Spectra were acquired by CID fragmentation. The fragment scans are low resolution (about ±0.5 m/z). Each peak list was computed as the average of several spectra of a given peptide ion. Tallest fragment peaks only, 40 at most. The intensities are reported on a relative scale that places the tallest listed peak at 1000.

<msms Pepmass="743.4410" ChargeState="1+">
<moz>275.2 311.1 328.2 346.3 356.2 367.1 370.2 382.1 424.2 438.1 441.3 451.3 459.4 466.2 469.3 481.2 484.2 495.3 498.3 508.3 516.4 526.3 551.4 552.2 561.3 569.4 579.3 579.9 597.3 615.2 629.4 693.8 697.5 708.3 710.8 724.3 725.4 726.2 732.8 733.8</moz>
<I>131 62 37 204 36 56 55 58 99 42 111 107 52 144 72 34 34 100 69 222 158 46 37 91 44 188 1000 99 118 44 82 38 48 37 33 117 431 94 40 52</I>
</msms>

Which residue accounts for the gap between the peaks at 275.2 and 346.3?
Subtraction gives 71.1, which matches the residue mass of alanine (A) (71.0).

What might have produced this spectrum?
GGLGLAGAK, 99%

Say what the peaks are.
275.2 [y3], 346.3 [y4], 441.3 [a6], 451.3 [b6-18], 508.3 [b7-18], 516.4 [y6], 569.4 [a8], 579.3 [b8-18], 597.3 [b8], 629.4 [y7], 725.4 [prec-18]

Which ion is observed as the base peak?
m/z 579.3 is b8-18: the first 8 residues (GGLGLAGA), charge 1+ after loss of water.